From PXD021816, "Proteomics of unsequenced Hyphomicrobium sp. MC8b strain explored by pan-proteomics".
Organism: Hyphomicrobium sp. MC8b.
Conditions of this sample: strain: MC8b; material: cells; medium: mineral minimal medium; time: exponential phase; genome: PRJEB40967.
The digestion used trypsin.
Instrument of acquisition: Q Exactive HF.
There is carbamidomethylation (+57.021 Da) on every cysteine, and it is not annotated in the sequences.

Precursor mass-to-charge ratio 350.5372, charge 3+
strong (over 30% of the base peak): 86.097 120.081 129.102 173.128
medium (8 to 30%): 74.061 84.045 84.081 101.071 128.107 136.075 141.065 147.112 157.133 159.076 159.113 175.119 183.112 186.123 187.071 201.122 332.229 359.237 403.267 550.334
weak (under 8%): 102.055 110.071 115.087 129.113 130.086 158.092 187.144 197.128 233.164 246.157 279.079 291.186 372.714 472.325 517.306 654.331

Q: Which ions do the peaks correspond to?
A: 147.112 y1, 74.061 y1^2+, 332.229 y3, 403.267 y4, 550.334 y5, 201.122 b2, 129.102 y1-H2O, 130.086 y1-NH3, 183.112 b2-H2O, 173.128 a2, 84.045 imm. E-H2O, 84.081 imm. K-NH3, 102.055 imm. E, 120.081 imm. F

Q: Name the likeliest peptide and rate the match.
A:
1. TVAEVFAGKK: 0.98

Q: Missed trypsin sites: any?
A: Missed after K9; count 1.